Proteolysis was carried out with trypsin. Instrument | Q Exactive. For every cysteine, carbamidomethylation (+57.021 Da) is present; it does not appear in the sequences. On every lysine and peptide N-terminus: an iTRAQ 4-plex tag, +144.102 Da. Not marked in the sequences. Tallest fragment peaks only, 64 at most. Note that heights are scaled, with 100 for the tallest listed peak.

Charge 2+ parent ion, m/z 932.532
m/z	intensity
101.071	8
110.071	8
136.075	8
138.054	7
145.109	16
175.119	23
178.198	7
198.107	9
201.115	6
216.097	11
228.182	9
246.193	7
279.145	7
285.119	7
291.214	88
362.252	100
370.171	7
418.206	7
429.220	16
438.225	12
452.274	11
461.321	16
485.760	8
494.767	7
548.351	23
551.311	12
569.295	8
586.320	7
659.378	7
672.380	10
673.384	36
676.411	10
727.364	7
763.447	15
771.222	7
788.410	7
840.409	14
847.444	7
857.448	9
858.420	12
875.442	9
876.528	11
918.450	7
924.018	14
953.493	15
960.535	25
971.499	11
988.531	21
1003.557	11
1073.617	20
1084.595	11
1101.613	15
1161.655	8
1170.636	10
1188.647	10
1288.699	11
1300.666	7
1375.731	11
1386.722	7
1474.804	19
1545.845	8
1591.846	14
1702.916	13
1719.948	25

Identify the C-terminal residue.
Lysine, K.

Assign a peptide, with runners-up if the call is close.
RGNNTTSLLSQSVAK 0.99

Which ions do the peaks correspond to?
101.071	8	immonium Q
110.071	8	unassigned
136.075	8	unassigned
138.054	7	unassigned
145.109	16	intact tag
175.119	23	unassigned
178.198	7	unassigned
198.107	9	unassigned
201.115	6	unassigned
216.097	11	internal-NT
228.182	9	unassigned
246.193	7	unassigned
279.145	7	unassigned
285.119	7	unassigned
291.214	88	y1
362.252	100	y2
370.171	7	unassigned
418.206	7	unassigned
429.220	16	b7-H2O 2+
438.225	12	b7 2+
452.274	11	unassigned
461.321	16	y3
485.760	8	b8-H2O 2+
494.767	7	b8 2+
548.351	23	y4
551.311	12	b9 2+
569.295	8	b4-NH3
586.320	7	b4
659.378	7	y5-NH3
672.380	10	unassigned
673.384	36	unassigned
676.411	10	y5
727.364	7	unassigned
763.447	15	y6
771.222	7	unassigned
788.410	7	b6
840.409	14	unassigned
847.444	7	unassigned
857.448	9	unassigned
858.420	12	b7-NH3
875.442	9	b7
876.528	11	y7
918.450	7	unassigned
924.018	14	precursor-NH3 2+
953.493	15	unassigned
960.535	25	a8
971.499	11	b8-NH3
988.531	21	b8
1003.557	11	unassigned
1073.617	20	a9
1084.595	11	b9-NH3
1101.613	15	b9
1161.655	8	unassigned
1170.636	10	b10-H2O
1188.647	10	b10
1288.699	11	unassigned
1300.666	7	unassigned
1375.731	11	unassigned
1386.722	7	b12-NH3
1474.804	19	unassigned
1545.845	8	y14-H2O
1591.846	14	unassigned
1702.916	13	unassigned
1719.948	25	unassigned

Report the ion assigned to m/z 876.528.
The peak at m/z 876.528 is assigned to y7, which represents the last 7 residues (LSQSVAK), charge 1+.